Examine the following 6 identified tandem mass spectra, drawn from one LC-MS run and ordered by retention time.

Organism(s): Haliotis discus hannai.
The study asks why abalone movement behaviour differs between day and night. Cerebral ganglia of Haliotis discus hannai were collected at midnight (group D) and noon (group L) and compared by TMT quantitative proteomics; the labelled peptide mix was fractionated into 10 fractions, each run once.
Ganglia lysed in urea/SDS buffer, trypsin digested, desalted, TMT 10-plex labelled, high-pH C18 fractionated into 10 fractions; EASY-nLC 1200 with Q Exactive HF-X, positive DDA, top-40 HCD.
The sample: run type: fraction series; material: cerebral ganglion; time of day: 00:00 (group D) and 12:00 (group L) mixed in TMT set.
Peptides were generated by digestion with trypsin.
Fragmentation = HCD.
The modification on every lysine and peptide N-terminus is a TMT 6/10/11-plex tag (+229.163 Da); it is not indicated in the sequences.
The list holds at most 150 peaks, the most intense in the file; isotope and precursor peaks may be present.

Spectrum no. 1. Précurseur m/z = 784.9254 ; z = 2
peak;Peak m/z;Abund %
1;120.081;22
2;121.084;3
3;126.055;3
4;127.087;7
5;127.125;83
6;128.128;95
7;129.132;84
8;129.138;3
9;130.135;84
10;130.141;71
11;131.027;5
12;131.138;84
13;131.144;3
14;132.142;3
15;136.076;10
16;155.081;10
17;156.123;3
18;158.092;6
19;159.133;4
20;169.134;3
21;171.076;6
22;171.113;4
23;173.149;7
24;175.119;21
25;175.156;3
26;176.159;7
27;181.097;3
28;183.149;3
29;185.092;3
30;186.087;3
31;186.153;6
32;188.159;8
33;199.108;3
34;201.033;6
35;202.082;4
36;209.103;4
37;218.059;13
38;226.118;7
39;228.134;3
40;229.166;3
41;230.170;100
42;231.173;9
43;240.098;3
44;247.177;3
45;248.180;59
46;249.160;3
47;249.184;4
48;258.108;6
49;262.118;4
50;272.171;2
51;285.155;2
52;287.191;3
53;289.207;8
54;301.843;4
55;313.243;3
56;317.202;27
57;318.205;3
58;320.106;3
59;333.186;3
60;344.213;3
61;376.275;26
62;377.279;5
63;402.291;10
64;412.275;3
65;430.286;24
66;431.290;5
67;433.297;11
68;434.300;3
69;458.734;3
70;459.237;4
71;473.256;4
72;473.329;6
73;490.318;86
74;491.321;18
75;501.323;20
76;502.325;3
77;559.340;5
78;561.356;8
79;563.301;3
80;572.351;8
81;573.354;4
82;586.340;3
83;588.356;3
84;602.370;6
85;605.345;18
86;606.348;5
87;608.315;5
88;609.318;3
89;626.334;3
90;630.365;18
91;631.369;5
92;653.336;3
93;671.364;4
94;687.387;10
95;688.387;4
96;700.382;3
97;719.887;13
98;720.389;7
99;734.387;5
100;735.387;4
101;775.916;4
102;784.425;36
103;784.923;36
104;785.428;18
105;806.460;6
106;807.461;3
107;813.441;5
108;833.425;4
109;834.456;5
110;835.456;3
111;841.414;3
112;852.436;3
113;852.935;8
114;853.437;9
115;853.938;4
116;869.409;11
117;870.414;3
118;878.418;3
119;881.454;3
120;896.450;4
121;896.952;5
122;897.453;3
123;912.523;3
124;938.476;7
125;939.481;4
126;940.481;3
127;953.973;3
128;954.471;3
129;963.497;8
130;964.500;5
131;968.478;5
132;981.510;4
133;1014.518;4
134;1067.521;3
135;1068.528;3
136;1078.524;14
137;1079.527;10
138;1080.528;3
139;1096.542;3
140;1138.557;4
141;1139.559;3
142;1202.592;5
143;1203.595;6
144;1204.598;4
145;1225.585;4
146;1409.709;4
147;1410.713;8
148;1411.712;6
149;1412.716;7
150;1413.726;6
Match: SLAEGFEDGGK isolated at M+1 (prob. 0.99)
Ions assigned: 230.170 cleaved tag, 128.128 reporter, 490.318 y3, 130.135 reporter, 129.132 reporter, 131.138 reporter, 127.125 reporter, 130.141 reporter, 784.425 p++, 784.923 p++ iso1, 317.202 b1, 376.275 y1, 430.286 b2, 120.081 Imm-F, 501.323 b3, 491.321 y3 iso1, 605.345 y4, 630.365 b4, 785.428 p++ iso2, 1078.524 b8, 433.297 y2, 1079.527 b8 iso1, 687.387 b5, 402.291 a2, 231.173 cleaved tag iso1, 289.207 a1, 963.497 b7, 938.476 y7, 806.460 a6, 473.329 a3, 258.108 int AEG, 602.370 a4, 606.348 y4 iso1, 631.369 b4 iso1, 964.500 b7 iso1, 431.290 b2 iso1, 734.387 y5, 377.279 y1 iso1, 834.456 b6, 939.481 y7 iso1, 735.387 y5 iso1, 1138.557 y9, 688.387 b5 iso1, 502.325 b3 iso1, 1139.559 y9 iso1, 1080.528 b8 iso2, 434.300 y2 iso1, 318.205 b1 iso1, 240.098 int AEG-H2O, 412.275 b2-H2O, 121.084 Imm-F iso1, 132.142 reporter iso1, 1067.521 y8, 131.144 reporter, 940.481 y7 iso2, 129.138 reporter, 835.456 b6 iso1, 1068.528 y8 iso1, 807.461 a6 iso1, 881.454 y6

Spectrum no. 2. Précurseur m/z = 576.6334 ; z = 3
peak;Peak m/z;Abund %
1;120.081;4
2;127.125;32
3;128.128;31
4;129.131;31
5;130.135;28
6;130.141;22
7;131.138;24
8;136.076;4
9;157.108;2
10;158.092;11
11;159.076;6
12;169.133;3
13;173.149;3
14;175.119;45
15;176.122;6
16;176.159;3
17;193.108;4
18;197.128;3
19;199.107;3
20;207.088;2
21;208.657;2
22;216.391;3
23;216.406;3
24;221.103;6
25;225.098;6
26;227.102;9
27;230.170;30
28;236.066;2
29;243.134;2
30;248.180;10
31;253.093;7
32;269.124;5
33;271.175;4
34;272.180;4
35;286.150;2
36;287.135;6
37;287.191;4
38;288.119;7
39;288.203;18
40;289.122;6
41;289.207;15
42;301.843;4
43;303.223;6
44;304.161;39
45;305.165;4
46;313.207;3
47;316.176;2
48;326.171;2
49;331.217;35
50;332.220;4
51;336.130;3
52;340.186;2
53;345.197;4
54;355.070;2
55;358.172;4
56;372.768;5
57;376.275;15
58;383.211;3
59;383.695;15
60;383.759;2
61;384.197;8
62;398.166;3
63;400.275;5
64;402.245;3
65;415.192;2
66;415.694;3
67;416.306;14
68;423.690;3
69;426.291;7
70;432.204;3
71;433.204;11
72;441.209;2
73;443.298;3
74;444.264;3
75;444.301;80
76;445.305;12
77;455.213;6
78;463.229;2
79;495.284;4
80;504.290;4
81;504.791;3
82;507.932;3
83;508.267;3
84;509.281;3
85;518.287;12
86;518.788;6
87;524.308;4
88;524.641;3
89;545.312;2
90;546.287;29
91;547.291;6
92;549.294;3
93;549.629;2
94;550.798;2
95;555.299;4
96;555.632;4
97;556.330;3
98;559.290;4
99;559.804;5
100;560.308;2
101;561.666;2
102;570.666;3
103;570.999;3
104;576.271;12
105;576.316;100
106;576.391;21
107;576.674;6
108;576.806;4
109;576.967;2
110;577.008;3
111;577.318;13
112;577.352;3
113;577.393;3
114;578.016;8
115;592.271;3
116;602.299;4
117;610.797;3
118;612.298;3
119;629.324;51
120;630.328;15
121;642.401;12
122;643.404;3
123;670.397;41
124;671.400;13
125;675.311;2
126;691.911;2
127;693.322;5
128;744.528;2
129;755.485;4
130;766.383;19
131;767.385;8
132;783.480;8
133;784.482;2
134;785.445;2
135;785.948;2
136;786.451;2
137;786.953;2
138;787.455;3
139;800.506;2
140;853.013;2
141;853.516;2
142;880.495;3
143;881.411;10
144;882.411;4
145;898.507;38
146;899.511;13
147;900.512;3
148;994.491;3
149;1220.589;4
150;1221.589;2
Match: TIPELDHM(ox)LEER (prob. 0.99)
Ions assigned: 444.301 b2, 629.324 y5-CH4SO, 175.119 y1, 670.397 b4, 304.161 y2, 898.507 b6, 331.217 b1, 127.125 reporter, 129.131 reporter, 128.128 reporter, 230.170 cleaved tag, 546.287 y4, 130.135 reporter, 131.138 reporter, 130.141 reporter, 766.383 y6-CH4SO, 630.328 y5-CH4SO iso1, 383.695 y6-CH4SO++, 416.306 a2, 671.400 b4 iso1, 899.511 b6 iso1, 445.305 b2 iso1, 518.287 b7++, 642.401 a4, 433.204 y3, 158.092 y1-NH3, 881.411 y7-CH4SO, 227.102 int PE, 783.480 b5, 767.385 y6-CH4SO iso1, 384.197 y6-CH4SO++ iso1, 253.093 int DH, 426.291 b2-H2O, 225.098 int DH-CO, 176.122 y1 iso1, 455.213 int PELD, 303.223 a1, 547.291 y4 iso1, 518.788 b7++ iso1, 287.135 y2-NH3, 693.322 y5, 555.299 p-CH4SO+++, 882.411 y7-CH4SO iso1, 305.165 y2 iso1, 555.632 p-CH4SO+++ iso1, 1220.589 y10-CH4SO, 332.220 b1 iso1, 755.485 a5, 415.694 y6++, 199.107 int PE-CO, 643.404 a4 iso1, 880.495 b6-H2O, 592.271 int PELDH, 509.281 b7-H2O++, 994.491 y8-CH4SO, 900.512 b6 iso2, 243.134 int EL, 675.311 y5-H2O, 157.108 y1-H2O, 784.482 b5 iso1, 1221.589 y10-CH4SO iso1, 340.186 int IPE, 286.150 y2-H2O, 415.192 y3-H2O

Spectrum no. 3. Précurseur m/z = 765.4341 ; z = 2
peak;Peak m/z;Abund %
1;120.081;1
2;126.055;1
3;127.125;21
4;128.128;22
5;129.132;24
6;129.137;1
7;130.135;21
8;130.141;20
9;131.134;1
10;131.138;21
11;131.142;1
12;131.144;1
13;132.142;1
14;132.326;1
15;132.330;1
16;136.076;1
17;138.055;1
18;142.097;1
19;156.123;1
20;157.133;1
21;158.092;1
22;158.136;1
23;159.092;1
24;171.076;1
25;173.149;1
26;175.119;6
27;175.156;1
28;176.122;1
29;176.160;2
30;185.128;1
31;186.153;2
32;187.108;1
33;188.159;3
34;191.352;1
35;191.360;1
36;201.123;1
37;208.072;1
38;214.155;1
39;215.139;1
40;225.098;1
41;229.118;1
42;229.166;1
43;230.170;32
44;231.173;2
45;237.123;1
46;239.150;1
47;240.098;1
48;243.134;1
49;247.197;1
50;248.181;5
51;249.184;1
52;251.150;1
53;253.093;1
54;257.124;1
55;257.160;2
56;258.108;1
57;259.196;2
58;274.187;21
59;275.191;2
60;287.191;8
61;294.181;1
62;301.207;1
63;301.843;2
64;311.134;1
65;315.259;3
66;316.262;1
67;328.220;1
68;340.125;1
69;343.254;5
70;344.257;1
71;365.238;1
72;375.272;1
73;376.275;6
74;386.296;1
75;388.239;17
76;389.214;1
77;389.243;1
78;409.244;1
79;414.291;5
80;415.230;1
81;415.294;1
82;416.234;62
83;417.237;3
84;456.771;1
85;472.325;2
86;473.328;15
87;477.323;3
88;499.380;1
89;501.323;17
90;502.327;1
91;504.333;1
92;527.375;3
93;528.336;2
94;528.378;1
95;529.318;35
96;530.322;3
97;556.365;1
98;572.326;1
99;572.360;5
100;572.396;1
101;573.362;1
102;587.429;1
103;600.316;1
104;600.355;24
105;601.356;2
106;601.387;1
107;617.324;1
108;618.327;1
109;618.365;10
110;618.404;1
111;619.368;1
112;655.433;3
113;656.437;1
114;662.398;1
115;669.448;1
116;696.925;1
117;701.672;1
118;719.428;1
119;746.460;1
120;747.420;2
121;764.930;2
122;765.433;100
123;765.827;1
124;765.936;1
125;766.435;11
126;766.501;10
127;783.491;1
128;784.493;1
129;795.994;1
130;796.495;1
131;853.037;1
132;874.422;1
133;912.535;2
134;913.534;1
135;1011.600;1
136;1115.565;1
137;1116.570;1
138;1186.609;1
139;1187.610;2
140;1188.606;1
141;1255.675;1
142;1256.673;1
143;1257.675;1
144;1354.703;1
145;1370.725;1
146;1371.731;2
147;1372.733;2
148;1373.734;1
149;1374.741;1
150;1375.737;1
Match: IALQQEVEDVR isolated at M+1 (prob. 0.99)
Ions assigned: 765.433 p++ iso1, 230.170 cleaved tag, 129.132 reporter, 128.128 reporter, 274.187 y2, 131.138 reporter, 130.135 reporter, 127.125 reporter, 130.141 reporter, 175.119 y1, 343.254 b1, 414.291 b2, 315.259 a1, 527.375 b3, 655.433 b4, 275.191 y2 iso1, 764.930 p++, 1187.610 y10 iso1, 231.173 cleaved tag iso1, 257.160 y2-NH3, 912.535 b6, 158.092 y1-NH3, 765.936 p++ iso2, 1255.675 b9, 1186.609 y10, 1256.673 b9 iso1, 617.324 y5, 528.378 b3 iso1, 783.491 b5, 389.214 y3, 913.534 b6 iso1, 656.437 b4 iso1, 415.294 b2 iso1, 344.257 b1 iso1, 316.262 a1 iso1, 784.493 b5 iso1, 386.296 a2, 131.144 reporter, 129.137 reporter, 1257.675 b9 iso2, 1011.600 b7, 618.327 y5 iso1, 499.380 a3, 1188.606 y10 iso2, 1115.565 y9, 131.142 reporter, 132.142 reporter iso1, 176.122 y1 iso1, 131.134 reporter, 874.422 y7, 1116.570 y9 iso1

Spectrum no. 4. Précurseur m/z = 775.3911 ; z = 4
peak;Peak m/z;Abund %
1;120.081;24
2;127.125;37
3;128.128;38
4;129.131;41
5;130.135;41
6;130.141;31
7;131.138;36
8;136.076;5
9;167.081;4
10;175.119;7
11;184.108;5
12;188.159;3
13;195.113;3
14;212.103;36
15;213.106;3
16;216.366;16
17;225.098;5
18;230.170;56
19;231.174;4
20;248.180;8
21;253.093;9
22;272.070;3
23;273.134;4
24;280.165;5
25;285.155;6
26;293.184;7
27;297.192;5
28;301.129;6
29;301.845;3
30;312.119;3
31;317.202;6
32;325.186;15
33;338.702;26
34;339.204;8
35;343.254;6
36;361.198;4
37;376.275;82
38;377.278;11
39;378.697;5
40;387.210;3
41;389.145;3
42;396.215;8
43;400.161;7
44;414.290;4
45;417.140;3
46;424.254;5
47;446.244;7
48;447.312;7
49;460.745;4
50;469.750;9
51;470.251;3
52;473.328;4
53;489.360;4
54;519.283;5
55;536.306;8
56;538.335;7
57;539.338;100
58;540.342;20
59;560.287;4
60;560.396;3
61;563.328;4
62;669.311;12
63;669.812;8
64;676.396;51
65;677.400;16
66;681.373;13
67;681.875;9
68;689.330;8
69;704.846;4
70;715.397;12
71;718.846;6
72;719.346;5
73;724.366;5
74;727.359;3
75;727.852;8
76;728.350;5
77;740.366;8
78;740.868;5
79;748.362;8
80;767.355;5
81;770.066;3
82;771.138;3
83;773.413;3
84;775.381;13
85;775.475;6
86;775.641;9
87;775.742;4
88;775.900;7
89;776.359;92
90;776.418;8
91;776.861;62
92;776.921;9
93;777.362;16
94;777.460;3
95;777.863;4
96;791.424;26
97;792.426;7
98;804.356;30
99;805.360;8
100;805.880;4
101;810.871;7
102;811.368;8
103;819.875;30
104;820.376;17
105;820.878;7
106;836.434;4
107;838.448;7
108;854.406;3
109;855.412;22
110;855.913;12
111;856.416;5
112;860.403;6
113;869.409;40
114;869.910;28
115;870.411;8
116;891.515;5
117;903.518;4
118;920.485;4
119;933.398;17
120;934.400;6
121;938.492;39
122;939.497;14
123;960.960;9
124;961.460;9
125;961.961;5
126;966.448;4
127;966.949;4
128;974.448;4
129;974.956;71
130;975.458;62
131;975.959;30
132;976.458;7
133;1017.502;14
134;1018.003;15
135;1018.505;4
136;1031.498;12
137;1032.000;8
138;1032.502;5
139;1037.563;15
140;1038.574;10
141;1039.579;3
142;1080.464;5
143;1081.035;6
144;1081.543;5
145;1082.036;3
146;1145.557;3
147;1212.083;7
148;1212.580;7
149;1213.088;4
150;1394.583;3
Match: SENEDEFTRVN(deam)SVPNIVFDHYK (prob. 0.98)
Ions assigned: 539.338 y2, 776.359 a5, 376.275 y1, 974.956 b15++, 975.458 b15++ iso1, 230.170 cleaved tag, 676.396 y3, 129.131 reporter, 130.135 reporter, 869.409 b13++, 938.492 y5, 128.128 reporter, 127.125 reporter, 212.103 int PN, 131.138 reporter, 130.141 reporter, 819.875 b12++, 804.356 b5, 975.959 b15++ iso2, 869.910 b13++ iso1, 338.702 y3++, 791.424 y4, 120.081 Imm-F, 540.342 y2 iso1, 820.376 b12++ iso1, 933.398 b6, 677.400 y3 iso1, 1037.563 y6, 325.186 int PNI, 939.497 y5 iso1, 681.373 y9++, 669.311 b9++, 1031.498 b16++, 377.278 y1 iso1, 1038.574 y6 iso1, 469.750 y5++, 253.093 int DH, 681.875 y9++ iso1, 339.204 y3++ iso1, 870.411 b13++ iso2, 805.360 b5 iso1, 1032.000 b16++ iso1, 396.215 y4++, 811.368 b12-H2O++ iso1, 669.812 b9++ iso1, 689.330 b4, 810.871 b12-H2O++, 792.426 y4 iso1, 820.878 b12++ iso2, 400.161 int FDH, 1212.580 b19++ iso1, 446.244 b2, 976.458 b15++ iso3, 1212.083 b19++, 718.846 b10++, 1081.035 b17++, 934.400 b6 iso1, 317.202 b1, 860.403 b13-H2O++, 301.129 int HY, 1080.464 b7, 767.355 b11-H2O++, 225.098 int DH-CO, 1032.502 b16++ iso2, 1081.543 b17++ iso1, 184.108 int PN-CO, 136.076 Imm-Y, 519.283 y6++, 424.254 int VPNI, 719.346 b10++ iso1, 560.287 b3, 460.745 y5-H2O++, 1213.088 b19++ iso2, 966.949 b15-NH3++ iso1, 273.134 int HY-CO, 920.485 y5-H2O, 231.174 cleaved tag iso1, 966.448 b15-NH3++, 470.251 y5++ iso1, 1082.036 b17++ iso2, 771.138 p-NH3++++, 773.413 y4-H2O, 1145.557 b18-H2O++, 213.106 int PN iso1, 1039.579 y6 iso2, 387.210 y4-H2O++

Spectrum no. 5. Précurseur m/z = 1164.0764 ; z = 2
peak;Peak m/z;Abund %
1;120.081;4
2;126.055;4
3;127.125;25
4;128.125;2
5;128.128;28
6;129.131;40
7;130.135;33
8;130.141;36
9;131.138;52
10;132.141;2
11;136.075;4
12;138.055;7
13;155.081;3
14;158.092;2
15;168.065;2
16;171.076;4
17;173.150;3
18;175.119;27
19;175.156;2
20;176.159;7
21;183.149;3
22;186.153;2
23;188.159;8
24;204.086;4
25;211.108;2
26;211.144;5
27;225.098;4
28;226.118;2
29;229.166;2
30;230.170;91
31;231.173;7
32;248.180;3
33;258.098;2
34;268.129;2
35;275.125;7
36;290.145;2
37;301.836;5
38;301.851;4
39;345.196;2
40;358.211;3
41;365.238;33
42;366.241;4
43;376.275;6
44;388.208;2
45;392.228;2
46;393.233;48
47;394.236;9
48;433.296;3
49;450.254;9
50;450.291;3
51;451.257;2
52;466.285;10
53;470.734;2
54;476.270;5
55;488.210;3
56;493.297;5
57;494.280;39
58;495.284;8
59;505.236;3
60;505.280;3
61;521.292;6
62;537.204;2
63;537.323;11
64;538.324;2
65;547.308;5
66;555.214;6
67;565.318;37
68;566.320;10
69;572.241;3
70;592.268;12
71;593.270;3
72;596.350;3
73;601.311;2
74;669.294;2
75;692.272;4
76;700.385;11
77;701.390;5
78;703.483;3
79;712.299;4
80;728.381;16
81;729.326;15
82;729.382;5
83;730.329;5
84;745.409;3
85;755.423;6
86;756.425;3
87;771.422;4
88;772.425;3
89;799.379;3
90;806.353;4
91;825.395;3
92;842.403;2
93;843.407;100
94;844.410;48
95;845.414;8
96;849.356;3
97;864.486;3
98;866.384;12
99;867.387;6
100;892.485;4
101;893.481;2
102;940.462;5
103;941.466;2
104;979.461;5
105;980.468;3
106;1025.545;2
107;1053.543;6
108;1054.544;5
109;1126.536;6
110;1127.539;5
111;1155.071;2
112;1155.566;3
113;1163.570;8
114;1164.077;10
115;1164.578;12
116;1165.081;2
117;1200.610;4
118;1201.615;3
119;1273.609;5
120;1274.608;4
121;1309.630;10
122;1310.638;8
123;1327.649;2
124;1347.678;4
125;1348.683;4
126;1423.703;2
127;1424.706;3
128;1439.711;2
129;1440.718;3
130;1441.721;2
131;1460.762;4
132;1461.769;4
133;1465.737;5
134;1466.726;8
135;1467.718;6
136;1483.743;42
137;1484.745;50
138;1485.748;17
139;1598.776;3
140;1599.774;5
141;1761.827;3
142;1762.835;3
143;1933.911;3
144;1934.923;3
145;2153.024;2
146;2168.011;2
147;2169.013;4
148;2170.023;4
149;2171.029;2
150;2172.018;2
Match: YTAYDPIFFLHHSNTDR isolated at M+1 (prob. 0.99)
Ions assigned: 843.407 b5, 230.170 cleaved tag, 131.138 reporter, 1484.745 y12 iso1, 393.233 b1, 844.410 b5 iso1, 1483.743 y12, 129.131 reporter, 494.280 b2, 565.318 b3, 130.141 reporter, 365.238 a1, 130.135 reporter, 128.128 reporter, 175.119 y1, 127.125 reporter, 1485.748 y12 iso2, 728.381 b4, 729.326 y6, 866.384 y7, 1164.578 p++ iso2, 592.268 y5, 700.385 a4, 537.323 a3, 1164.077 p++ iso1, 466.285 a2, 566.320 b3 iso1, 394.236 b1 iso1, 1163.570 p++, 1466.726 y12-NH3, 845.414 b5 iso2, 495.284 b2 iso1, 275.125 int HH, 231.173 cleaved tag iso1, 755.423 int PIFFLH, 867.387 y7 iso1, 1126.536 y9, 1053.543 b7, 1467.718 y12-NH3 iso1, 1599.774 y13 iso1, 547.308 b3-H2O, 979.461 y8, 1127.539 y9 iso1, 729.382 b4 iso1, 476.270 b2-H2O, 1465.737 y12-H2O, 730.329 y6 iso1, 211.144 int PI, 1054.544 b7 iso1, 1273.609 y10, 940.462 b6, 701.390 a4 iso1, 1274.608 y10 iso1, 1460.762 b10, 225.098 int HS, 366.241 a1 iso1, 1200.610 b8, 1461.769 b10 iso1, 1347.678 b9, 712.299 y6-NH3, 1348.683 b9 iso1, 120.081 Imm-F, 136.075 Imm-Y, 1598.776 y13, 183.149 int PI-CO, 505.236 y4, 593.270 y5 iso1, 1201.615 b8 iso1, 1762.835 y14 iso1, 1933.911 y16, 488.210 y4-NH3, 358.211 int PIF, 825.395 b5-H2O, 505.280 int PIFF, 1761.827 y14, 849.356 y7-NH3, 980.468 y8 iso1, 1934.923 y16 iso1, 1155.566 p-NH3++ iso1, 756.425 int PIFFLH iso1, 941.466 b6 iso1, 538.324 a3 iso1, 290.145 y2, 158.092 y1-NH3, 1165.081 p++ iso3, 1025.545 a7, 388.208 int LHH, 128.125 reporter, 1155.071 p-NH3++, 132.141 reporter iso1

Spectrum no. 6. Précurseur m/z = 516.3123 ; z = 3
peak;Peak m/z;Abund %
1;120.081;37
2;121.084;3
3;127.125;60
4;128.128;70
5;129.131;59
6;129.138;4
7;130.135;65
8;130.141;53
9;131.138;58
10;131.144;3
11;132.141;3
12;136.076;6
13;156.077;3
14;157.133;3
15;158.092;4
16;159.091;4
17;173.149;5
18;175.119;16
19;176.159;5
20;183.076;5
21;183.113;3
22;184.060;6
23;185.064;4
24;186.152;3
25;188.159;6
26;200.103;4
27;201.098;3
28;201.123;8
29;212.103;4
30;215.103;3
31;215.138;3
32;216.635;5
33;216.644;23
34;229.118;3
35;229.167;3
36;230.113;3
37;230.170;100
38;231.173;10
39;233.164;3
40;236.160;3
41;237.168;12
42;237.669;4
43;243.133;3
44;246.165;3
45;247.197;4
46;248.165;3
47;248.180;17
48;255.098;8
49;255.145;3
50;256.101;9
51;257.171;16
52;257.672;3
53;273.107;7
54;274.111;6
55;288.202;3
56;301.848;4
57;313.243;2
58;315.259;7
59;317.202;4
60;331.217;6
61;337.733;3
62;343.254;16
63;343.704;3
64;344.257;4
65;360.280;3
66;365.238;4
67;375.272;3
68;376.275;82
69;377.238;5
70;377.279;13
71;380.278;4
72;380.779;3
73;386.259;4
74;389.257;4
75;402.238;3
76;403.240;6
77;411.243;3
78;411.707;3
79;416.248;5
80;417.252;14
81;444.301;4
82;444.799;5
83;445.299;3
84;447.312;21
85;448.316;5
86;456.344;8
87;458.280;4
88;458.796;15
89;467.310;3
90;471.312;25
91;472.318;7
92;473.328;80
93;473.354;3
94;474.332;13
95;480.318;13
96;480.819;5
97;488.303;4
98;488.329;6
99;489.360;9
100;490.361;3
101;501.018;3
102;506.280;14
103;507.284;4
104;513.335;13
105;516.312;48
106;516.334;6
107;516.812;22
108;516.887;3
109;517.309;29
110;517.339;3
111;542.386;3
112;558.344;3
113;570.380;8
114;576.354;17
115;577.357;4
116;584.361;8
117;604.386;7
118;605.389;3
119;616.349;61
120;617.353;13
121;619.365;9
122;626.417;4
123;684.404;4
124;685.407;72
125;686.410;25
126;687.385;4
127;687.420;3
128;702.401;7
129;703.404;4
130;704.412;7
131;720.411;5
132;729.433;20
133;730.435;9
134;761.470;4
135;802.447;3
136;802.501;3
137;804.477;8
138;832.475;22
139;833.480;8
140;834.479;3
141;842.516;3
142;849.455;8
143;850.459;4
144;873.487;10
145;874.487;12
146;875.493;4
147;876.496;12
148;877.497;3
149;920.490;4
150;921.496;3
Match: FEITEALHK isolated at M+1 (prob. 0.90)
Ions assigned: 230.170 cleaved tag, 376.275 y1, 128.128 reporter, 130.135 reporter, 127.125 reporter, 129.131 reporter, 131.138 reporter, 130.141 reporter, 120.081 Imm-F, 257.171 y2++, 506.280 b2, 377.279 y1 iso1, 513.335 y2, 231.173 cleaved tag iso1, 619.365 b3, 849.455 b5, 702.401 b4-H2O, 720.411 b4, 377.238 b1, 920.490 b6, 850.459 b5 iso1, 129.138 reporter, 507.284 b2 iso1, 626.417 y3, 703.404 b4-H2O iso1, 921.496 b6 iso1, 132.141 reporter iso1, 131.144 reporter, 257.672 y2++ iso1, 121.084 Imm-F iso1